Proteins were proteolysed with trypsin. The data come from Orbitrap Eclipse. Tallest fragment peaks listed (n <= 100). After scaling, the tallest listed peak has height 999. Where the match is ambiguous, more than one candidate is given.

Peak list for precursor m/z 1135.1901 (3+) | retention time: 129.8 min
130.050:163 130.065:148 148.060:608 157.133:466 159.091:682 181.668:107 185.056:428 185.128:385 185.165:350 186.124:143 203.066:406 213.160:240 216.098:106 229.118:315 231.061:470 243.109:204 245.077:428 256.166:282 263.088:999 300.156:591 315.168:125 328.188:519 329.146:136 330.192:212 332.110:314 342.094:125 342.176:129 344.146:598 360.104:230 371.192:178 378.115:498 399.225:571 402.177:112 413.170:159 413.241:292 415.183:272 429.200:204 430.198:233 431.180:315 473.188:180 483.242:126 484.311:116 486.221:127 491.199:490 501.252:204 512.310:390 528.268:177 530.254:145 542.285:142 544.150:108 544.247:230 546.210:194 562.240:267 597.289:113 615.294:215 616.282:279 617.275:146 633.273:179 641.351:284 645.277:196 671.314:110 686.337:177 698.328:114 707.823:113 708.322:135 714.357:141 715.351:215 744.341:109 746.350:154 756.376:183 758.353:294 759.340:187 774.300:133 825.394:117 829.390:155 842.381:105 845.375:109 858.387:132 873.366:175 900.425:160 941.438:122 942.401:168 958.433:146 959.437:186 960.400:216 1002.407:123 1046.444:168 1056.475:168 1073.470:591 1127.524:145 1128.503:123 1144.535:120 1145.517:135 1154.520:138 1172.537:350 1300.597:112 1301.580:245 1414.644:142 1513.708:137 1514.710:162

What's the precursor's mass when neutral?
With 1.00728 as the proton mass, (m/z − 1.00728) × 3 = 3402.548 Da.

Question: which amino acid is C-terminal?
That is glutamate (E).

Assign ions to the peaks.
263.09	y2
159.09	immonium W
148.06	y1
344.15	int. DEV
1073.47	b10
300.16	int. DAL
399.23	b4
328.19	b3
378.12	y3
491.20	y4
245.08	y2-H2O
512.31	b5
185.17	a2
1172.54	b11
431.18	int. VSDE
332.11	int. EDS
413.24	int. EVLA
641.35	b6
256.17	int. LAA
415.18	int. ALDD
562.24	y5
213.16	b2
430.20	int. TNVD
360.10	y3-H2O
429.20	int. DALE
756.38	b7
473.19	y4-H2O
633.27	y6
371.19	int. AALD
130.05	y1-H2O
1514.71	b14 iso1
746.35	y7
958.43	b9
1414.64	b13
1154.52	b11-H2O
1513.71	b14
329.15	int. NVD
342.18	int. VQN
315.17	int. TNV
1144.54	a11
825.39	b8-H2O
484.31	a5
1300.60	b12
402.18	int. WTN

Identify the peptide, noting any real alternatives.
LVDALEDSDDVQNVWTNVDVSDEVLAALDDE
P(correct): 0.99
Alternative assignments: none in contention